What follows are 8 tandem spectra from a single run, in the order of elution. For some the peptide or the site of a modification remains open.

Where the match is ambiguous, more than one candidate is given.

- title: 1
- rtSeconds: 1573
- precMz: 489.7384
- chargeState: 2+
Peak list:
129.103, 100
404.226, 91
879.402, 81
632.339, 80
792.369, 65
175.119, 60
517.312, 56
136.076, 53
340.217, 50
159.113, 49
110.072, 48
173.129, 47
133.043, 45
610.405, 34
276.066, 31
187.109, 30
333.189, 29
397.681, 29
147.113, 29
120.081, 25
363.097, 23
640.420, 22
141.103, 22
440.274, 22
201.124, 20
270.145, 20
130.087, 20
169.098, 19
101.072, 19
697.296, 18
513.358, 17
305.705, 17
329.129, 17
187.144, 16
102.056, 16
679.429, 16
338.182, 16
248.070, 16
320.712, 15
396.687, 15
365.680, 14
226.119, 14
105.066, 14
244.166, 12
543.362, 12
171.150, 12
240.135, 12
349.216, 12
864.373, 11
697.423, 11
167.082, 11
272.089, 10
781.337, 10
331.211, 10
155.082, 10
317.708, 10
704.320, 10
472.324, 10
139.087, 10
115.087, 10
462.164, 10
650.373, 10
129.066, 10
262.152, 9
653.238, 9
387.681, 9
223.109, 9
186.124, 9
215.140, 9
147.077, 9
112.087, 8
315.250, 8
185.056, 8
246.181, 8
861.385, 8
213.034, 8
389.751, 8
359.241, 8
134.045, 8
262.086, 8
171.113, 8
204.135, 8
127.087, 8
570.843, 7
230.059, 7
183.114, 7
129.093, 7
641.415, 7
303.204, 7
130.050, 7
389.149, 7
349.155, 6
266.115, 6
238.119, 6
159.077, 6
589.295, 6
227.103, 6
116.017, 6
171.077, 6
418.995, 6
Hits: {"VSC(cam)DIAASR": "near certain"}
Chemical formula: C38H67N13O15S | Matched intensity: 37% | Protein: Neurogenic locus notch homolog protein 2 (NOTCH2, Q04721) | Order taken from the database: none
Fragment annotation:
| m/z | ion |
|---|---|
| 112.087 | immonium R-NH3 |
| 133.043 | immonium C(cam) |
| 134.045 | immonium C(cam) iso1 |
| 159.113 | a2 |
| 169.098 | b2-H2O |
| 175.119 | y1 |
| 187.109 | b2 |
| 262.152 | y2 |
| 329.129 | b3-H2O |
| 333.189 | y3 |
| 363.097 | SC(cam)D internal |
| 387.681 | y7-H2O^2 |
| 389.149 | C(cam)DI internal |
| 396.687 | y7^2 |
| 404.226 | y4 |
| 462.164 | b4 |
| 517.312 | y5 |
| 632.339 | y6 |
| 792.369 | y7 |
| 861.385 | y8-H2O |
| 879.402 | y8 |

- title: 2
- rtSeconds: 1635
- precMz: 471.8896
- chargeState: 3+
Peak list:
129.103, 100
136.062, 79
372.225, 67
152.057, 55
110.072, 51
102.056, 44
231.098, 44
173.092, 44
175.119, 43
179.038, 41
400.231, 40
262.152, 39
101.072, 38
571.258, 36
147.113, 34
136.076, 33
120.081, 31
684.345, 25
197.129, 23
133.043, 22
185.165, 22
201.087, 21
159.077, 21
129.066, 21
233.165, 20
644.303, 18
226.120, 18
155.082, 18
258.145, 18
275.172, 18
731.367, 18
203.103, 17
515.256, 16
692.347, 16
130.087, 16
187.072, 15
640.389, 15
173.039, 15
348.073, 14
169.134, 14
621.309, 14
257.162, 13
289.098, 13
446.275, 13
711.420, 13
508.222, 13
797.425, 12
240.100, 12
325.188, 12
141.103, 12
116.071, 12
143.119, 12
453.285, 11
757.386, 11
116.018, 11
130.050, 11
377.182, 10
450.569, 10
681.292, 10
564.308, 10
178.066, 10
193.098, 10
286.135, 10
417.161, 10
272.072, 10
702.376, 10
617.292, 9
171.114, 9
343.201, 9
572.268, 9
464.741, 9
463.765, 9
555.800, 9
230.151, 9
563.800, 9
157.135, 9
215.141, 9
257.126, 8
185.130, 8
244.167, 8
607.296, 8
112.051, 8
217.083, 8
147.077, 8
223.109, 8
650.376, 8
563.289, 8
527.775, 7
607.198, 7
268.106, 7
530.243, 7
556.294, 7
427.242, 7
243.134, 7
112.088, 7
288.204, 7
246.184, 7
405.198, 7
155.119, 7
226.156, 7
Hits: {"AEC(cam)QQLIGHDSR": "likely"}
Fragment annotation:
| m/z | ion |
|---|---|
| 101.072 | immonium Q |
| 102.056 | immonium E |
| 110.072 | immonium H |
| 112.088 | immonium R-NH3 |
| 133.043 | immonium C(cam) |
| 173.092 | a2 |
| 175.119 | y1 |
| 201.087 | b2 |
| 262.152 | y2 |
| 286.135 | y5^2 |
| 377.182 | y3 |
| 405.198 | y10^3 |
| 571.258 | y5 |
| 607.296 | y10^2 |
| 684.345 | y6 |
| 797.425 | y7 |

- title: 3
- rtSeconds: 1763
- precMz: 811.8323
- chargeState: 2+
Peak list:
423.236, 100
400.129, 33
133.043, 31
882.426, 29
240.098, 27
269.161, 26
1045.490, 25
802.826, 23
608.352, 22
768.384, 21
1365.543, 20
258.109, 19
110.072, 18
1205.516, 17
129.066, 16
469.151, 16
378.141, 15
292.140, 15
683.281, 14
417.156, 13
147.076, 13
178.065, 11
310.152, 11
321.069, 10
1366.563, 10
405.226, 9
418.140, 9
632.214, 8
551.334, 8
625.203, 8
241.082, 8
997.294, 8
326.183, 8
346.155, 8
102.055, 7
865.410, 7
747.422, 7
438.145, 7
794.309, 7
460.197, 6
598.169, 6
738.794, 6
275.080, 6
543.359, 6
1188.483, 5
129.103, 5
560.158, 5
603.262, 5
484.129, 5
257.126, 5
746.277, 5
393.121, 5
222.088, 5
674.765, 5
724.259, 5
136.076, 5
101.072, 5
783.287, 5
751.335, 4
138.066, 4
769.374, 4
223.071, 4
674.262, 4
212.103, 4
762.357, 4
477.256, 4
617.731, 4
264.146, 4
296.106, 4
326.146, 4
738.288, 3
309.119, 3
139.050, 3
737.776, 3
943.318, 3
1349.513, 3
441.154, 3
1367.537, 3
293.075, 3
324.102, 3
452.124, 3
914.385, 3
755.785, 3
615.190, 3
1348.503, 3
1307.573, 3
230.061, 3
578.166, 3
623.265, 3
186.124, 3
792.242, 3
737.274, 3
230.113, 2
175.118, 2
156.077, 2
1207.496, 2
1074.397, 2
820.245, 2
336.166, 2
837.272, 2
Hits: {"EQC(cam)C(cam)YNC(cam)GKPGHL": "near certain"}
Chemical formula: C65H99N21O22S3 | Matched intensity: 67% | Protein: CCHC-type zinc finger nucleic acid binding protein (CNBP, P62633) | Order taken from the database: E1-Q2
Fragment annotation:
| m/z | ion |
|---|---|
| 101.072 | immonium Q |
| 102.055 | a1 |
| 110.072 | immonium H |
| 133.043 | immonium C(cam) |
| 136.076 | immonium Y |
| 186.124 | GK internal |
| 230.113 | a2 |
| 240.098 | b2-H2O |
| 241.082 | b2-NH3 |
| 258.109 | b2 |
| 269.161 | y2 |
| 275.080 | NC(cam) internal |
| 292.140 | PGH internal |
| 293.075 | C(cam)C(cam)-CO internal |
| 296.106 | C(cam)Y-CO internal |
| 321.069 | C(cam)C(cam) internal |
| 324.102 | C(cam)Y internal |
| 326.183 | y3 |
| 346.155 | C(cam)GK internal |
| 400.129 | b3-H2O |
| 405.226 | y4-H2O |
| 418.140 | b3 |
| 423.236 | y4 |
| 438.145 | C(cam)YN internal |
| 460.197 | NC(cam)GK internal |
| 484.129 | C(cam)C(cam)Y internal |
| 551.334 | y5 |
| 560.158 | b4-H2O |
| 578.166 | b4 |
| 603.262 | y10^2 |
| 608.352 | y6 |
| 674.765 | y11-NH3^2 |
| 683.281 | y11^2 |
| 737.274 | b12-H2O^2 |
| 737.776 | b12-NH3^2 |
| 738.794 | y12-NH3^2 |
| 746.277 | b12^2 |
| 768.384 | y7 |
| 802.826 | p-H2O^2 |
| 837.272 | b6-H2O |
| 882.426 | y8 |
| 997.294 | b7-H2O |
| 1045.490 | y9 |
| 1205.516 | y10 |
| 1365.543 | y11 |

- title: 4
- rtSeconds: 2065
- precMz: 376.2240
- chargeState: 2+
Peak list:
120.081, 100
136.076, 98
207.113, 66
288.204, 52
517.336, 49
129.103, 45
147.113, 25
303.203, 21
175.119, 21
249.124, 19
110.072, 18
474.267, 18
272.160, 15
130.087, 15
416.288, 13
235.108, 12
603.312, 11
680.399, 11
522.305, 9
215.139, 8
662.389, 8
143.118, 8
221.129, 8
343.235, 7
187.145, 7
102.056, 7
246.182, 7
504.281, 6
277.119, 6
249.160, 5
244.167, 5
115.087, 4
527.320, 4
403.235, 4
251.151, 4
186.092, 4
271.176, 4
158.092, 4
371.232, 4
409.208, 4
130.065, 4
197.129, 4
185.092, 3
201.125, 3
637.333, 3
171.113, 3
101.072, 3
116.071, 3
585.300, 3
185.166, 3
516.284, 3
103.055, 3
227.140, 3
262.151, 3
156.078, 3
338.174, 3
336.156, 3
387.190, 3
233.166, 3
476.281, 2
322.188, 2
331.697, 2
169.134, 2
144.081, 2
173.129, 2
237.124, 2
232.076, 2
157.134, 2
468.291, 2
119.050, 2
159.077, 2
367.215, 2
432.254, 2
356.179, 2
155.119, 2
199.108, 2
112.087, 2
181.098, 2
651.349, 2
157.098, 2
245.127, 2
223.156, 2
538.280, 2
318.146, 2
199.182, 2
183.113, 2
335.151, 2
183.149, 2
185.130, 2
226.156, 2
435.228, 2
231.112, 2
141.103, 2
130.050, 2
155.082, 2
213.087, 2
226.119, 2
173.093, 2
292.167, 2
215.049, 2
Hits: {"AYTLGVK": "near certain"}
Chemical formula: C35H58N8O10 | Matched intensity: 45% | Order taken from the database: none
Fragment annotation:
| m/z | ion |
|---|---|
| 129.103 | y1-H2O |
| 130.087 | y1-NH3 |
| 136.076 | immonium Y |
| 147.113 | y1 |
| 207.113 | a2 |
| 235.108 | b2 |
| 246.182 | y2 |
| 272.160 | TLG internal |
| 303.203 | y3 |
| 318.146 | b3-H2O |
| 331.697 | y6-H2O^2 |
| 336.156 | b3 |
| 367.215 | p-H2O^2 |
| 371.232 | TLGV internal |
| 416.288 | y4 |
| 435.228 | YTLG internal |
| 517.336 | y5 |
| 662.389 | y6-H2O |
| 680.399 | y6 |

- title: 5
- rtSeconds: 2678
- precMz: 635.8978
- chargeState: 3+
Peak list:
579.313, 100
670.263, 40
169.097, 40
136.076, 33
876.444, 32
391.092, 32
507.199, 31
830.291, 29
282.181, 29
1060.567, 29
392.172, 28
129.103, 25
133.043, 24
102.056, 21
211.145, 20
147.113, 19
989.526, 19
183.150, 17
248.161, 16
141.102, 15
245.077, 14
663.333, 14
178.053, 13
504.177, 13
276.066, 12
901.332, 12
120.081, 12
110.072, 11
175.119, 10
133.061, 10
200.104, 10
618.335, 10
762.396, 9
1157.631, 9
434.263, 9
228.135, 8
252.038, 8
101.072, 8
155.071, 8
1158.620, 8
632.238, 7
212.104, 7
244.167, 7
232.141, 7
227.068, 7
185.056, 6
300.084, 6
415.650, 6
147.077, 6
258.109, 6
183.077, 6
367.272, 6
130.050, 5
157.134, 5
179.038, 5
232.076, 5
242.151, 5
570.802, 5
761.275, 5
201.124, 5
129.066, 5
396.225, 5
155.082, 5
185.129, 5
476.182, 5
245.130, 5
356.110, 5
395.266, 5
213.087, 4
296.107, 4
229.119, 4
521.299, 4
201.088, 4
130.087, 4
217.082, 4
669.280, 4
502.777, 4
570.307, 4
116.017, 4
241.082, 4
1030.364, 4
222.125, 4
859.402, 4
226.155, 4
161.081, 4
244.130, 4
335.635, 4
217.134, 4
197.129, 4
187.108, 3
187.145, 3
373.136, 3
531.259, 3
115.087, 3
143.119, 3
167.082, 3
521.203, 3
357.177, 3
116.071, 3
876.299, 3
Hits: {"DC(cam)DLQEDEAC(cam)YN(deam)C(cam)GR": "near certain"}
Chemical formula: C72H108N22O33S3 | Matched intensity: 31% | Protein: Isoform 4 of CCHC-type zinc finger nucleic acid binding protein (CNBP, P62633-4) | Order taken from the database: D1-C2
Fragment annotation:
| m/z | ion |
|---|---|
| 101.072 | immonium Q |
| 102.056 | immonium E |
| 133.043 | immonium C(cam) |
| 136.076 | immonium Y |
| 175.119 | y1 |
| 232.141 | y2 |
| 276.066 | b2 |
| 335.635 | y5^2 |
| 357.177 | DLQ internal |
| 373.136 | QED internal |
| 391.092 | b3 |
| 392.172 | y3 |
| 415.650 | y6^2 |
| 476.182 | a4 |
| 504.177 | b4 |
| 507.199 | y4 |
| 632.238 | b5 |
| 670.263 | y5 |
| 761.275 | b6 |
| 830.291 | y6 |
| 876.299 | b7 |
| 901.332 | y7 |
| 1030.364 | y8 |

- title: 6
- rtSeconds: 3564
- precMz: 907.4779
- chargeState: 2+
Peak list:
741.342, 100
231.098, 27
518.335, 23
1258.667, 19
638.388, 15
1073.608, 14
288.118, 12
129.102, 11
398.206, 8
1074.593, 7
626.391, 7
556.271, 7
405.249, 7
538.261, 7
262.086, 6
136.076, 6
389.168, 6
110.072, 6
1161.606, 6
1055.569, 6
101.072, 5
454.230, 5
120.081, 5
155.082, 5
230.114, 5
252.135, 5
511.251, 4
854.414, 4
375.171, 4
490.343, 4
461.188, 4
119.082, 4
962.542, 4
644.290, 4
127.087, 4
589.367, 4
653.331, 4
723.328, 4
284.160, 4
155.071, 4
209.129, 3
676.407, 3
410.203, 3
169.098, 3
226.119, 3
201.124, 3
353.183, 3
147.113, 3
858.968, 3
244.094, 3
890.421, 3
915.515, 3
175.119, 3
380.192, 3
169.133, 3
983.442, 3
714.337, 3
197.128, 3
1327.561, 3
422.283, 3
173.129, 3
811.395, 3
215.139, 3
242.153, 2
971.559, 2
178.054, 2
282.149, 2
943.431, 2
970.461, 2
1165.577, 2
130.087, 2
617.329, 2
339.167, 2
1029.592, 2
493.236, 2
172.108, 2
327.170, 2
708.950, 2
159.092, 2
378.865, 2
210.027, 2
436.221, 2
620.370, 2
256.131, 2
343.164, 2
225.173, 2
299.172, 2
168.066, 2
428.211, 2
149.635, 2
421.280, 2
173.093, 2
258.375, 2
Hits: {"ASPATQPPPLLPPSATGPD": "near certain"}
Chemical formula: C81H128N20O27 | Matched intensity: 60% | Protein: KH domain-containing, RNA-binding, signal transduction-associated protein 1 (KHDRBS1, Q07666) | Order taken from the database: A1-P3, P8-L10, P13-A15, P18-D19
Fragment annotation:
| m/z | ion |
|---|---|
| 101.072 | immonium Q |
| 127.087 | GP-CO internal |
| 155.082 | GP internal |
| 169.098 | PA internal |
| 173.093 | AT internal |
| 226.119 | QP internal |
| 230.114 | TQ internal |
| 231.098 | y2 |
| 256.131 | b3 |
| 288.118 | y3 |
| 299.172 | a4 |
| 327.170 | b4 |
| 353.183 | PPSA internal |
| 389.168 | y4 |
| 398.206 | PATQ internal |
| 405.249 | PPPL internal |
| 410.203 | b5-H2O |
| 421.280 | PPLL internal |
| 428.211 | b5 |
| 454.230 | PPSAT internal |
| 511.251 | PPSATG internal |
| 518.335 | PPPLL internal |
| 538.261 | b6-H2O |
| 556.271 | b6 |
| 644.290 | y7 |
| 653.331 | b7 |
| 723.328 | y8-H2O |
| 741.342 | y8 |
| 854.414 | y9 |
| 1055.569 | b11-H2O |
| 1073.608 | b11 |
| 1161.606 | y12 |
| 1258.667 | y13 |

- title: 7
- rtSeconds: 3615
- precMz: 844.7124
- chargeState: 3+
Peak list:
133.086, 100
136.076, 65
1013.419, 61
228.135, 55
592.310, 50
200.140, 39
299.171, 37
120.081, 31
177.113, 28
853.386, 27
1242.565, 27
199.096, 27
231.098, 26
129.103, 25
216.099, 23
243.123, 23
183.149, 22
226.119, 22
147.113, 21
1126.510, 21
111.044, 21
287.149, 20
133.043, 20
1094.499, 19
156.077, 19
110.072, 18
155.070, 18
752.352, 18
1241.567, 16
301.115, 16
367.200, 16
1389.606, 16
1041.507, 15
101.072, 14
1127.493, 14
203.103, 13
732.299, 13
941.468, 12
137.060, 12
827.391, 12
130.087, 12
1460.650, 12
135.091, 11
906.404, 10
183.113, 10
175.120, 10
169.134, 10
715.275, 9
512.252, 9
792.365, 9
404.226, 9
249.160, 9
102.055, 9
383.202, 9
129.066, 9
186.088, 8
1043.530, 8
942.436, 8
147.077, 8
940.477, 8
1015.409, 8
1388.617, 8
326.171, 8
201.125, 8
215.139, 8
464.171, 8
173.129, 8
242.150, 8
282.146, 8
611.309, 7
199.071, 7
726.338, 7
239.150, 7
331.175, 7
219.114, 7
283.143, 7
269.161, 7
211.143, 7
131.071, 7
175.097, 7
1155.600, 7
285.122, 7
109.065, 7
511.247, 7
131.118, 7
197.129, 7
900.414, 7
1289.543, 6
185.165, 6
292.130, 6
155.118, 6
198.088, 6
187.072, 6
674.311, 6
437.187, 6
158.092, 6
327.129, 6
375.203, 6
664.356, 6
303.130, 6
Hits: {"GALC(cam)DTNPLN(deam)GQYIC(cam)TC(cam)PQGYK isolated at M+1": "likely", "GALC(cam)DTNPLNGQ(deam)YIC(cam)TC(cam)PQGYK isolated at M+1": "long shot"}
Protein: Neurogenic locus notch homolog protein 2 (NOTCH2, Q04721)
Fragment annotation (best match):
| m/z | ion |
|---|---|
| 101.072 | a2 |
| 129.066 | b2 |
| 129.103 | y1-H2O |
| 130.087 | y1-NH3 |
| 133.043 | immonium C(cam) |
| 136.076 | immonium Y |
| 147.077 | y2-NH3^2 |
| 147.113 | y1 |
| 242.150 | b3 |
| 283.143 | PQG internal |
| 301.115 | N(deam)GQ internal |
| 326.171 | PLN(deam) internal |
| 367.200 | y3 |
| 437.187 | YIC(cam) internal |
| 592.310 | y5 |
| 674.311 | PLN(deam)GQY internal |
| 715.275 | b7-NH3 |
| 732.299 | b7 |
| 752.352 | y6 |
| 853.386 | y7 |
| 900.414 | y15^2 |
| 942.436 | b9 |
| 1013.419 | y8 |
| 1126.510 | y9 |
| 1242.565 | b12 |
| 1289.543 | y10 |

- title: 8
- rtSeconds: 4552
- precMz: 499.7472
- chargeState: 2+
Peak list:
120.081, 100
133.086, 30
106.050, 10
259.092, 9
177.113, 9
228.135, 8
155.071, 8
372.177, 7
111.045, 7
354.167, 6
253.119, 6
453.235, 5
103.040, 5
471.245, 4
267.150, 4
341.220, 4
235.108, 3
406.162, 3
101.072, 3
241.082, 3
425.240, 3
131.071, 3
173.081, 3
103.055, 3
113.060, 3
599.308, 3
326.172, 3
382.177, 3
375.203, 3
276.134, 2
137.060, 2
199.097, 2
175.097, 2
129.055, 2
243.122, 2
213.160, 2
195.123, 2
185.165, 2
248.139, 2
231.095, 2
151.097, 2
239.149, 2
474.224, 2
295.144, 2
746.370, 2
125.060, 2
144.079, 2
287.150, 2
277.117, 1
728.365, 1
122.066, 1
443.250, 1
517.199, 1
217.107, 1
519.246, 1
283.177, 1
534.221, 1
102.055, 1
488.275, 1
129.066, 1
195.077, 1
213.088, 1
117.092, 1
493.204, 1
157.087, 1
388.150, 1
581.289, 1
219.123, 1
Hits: {"EEIVQFFS": "near certain"}
Chemical formula: C47H67N9O15 | Matched intensity: 62% | Order taken from the database: none
Fragment annotation:
| m/z | ion |
|---|---|
| 101.072 | immonium Q |
| 102.055 | a1 |
| 106.050 | y1 |
| 120.081 | immonium F |
| 185.165 | IV-CO internal |
| 213.160 | IV internal |
| 228.135 | VQ internal |
| 231.095 | a2 |
| 235.108 | y2-H2O |
| 241.082 | b2-H2O |
| 248.139 | QF-CO internal |
| 253.119 | y2 |
| 259.092 | b2 |
| 267.150 | FF-CO internal |
| 276.134 | QF internal |
| 295.144 | FF internal |
| 341.220 | IVQ internal |
| 354.167 | b3-H2O |
| 372.177 | b3 |
| 375.203 | VQF internal |
| 382.177 | y3-H2O |
| 443.250 | a4 |
| 453.235 | b4-H2O |
| 471.245 | b4 |
| 581.289 | b5-H2O |
| 599.308 | b5 |
| 728.365 | b6-H2O |
| 746.370 | b6 |

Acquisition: Sample from Homo sapiens. The protease used was trypsin. For these measurements the instrument was Q Exactive and fragmentation was done by HCD.